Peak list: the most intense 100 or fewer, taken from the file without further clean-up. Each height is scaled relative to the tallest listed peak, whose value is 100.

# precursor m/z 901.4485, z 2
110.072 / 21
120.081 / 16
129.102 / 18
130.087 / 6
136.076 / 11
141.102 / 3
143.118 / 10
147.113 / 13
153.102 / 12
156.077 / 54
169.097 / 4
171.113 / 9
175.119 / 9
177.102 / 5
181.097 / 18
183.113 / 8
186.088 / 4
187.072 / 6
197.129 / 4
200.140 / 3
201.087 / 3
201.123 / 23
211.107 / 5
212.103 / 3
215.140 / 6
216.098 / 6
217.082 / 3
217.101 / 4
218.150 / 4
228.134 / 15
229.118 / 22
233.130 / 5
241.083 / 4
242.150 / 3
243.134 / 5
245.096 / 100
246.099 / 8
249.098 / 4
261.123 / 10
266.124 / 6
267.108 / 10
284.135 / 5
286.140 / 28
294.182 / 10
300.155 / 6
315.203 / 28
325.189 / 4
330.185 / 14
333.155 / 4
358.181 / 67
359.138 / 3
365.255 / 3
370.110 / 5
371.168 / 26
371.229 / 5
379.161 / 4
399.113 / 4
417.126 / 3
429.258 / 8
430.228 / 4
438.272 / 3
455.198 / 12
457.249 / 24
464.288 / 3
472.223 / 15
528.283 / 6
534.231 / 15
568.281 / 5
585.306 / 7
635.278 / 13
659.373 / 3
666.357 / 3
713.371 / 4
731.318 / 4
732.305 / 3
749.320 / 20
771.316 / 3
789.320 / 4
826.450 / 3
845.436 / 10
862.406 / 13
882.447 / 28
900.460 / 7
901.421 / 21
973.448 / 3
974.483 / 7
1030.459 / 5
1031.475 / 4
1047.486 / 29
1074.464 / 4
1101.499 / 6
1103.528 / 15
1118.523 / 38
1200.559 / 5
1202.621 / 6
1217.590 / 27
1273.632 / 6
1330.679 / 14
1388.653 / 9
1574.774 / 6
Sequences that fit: {"LNPM[Oxidation]IVAGQINTYSQH": "firm, 99%"}
Precursor mass error: -0.2 ppm | Matched intensity: 44% | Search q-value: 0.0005 | Neutral mass: 1800.882 Da
Ions assigned: y1 (156.077) | y2 (284.135) | y3 (371.168) | y4 (534.231) | y5 (635.278) | y6 (749.320) | y7 (862.406) | y9 (1047.486) | y10 (1118.523) | y11 (1217.590) | y12 (1330.679) | y14 (1574.774) | b2 (228.134) | b3 (325.189) | b4 (472.223) | b5 (585.306) | y2-H2O (266.124) | y2-NH3 (267.108) | y6-H2O (731.318) | y9-NH3 (1030.459) | y10-NH3 (1101.499) | y11-NH3 (1200.559) | b2-NH3 (211.107) | b4-NH3 (455.198) | b5-NH3 (568.281) | a2 (200.140) | internal-PM[Oxidation]I (358.181) | internal-NPM[Oxidation] (359.138) | internal-NTY (379.161) | internal-PM[Oxidation]IV (457.249) | internal-PM[Oxidation]IVA (528.283) | imm(H) (110.072) | imm(Y) (136.076)

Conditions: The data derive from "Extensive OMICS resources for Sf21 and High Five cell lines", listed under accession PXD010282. Species in the dataset: Spodoptera frugiperda and Trichoplusia ni. Recorded for this sample: strain: Sf21; material: cells; extract: tryptic peptides, high pH reversed-phase prefractionated; method: MaxQuant Andromeda peak list, HCD FTMS. The enzyme used for digestion was trypsin. The software merged each recognised isotope cluster into one peak at charge 1.